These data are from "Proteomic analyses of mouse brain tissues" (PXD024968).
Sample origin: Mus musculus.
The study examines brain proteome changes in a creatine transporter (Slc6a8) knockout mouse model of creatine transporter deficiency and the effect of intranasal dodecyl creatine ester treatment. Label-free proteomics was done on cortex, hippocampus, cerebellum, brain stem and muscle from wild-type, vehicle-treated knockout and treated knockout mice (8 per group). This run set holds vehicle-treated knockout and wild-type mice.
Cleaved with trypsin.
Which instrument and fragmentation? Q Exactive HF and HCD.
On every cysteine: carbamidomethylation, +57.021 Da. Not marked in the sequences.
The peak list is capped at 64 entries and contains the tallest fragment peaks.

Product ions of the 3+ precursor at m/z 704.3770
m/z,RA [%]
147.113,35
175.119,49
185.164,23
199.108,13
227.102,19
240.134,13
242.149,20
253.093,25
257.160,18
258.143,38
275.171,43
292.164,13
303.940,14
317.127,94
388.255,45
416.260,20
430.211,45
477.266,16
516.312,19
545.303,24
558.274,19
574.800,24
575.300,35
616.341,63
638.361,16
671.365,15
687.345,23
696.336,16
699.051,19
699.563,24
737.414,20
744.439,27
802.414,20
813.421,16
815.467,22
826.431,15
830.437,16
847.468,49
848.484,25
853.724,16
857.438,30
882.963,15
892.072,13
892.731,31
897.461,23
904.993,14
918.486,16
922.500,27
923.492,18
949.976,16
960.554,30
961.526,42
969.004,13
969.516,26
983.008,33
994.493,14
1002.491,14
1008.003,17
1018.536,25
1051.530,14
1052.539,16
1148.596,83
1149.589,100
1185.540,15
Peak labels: -
Assignment: no confident match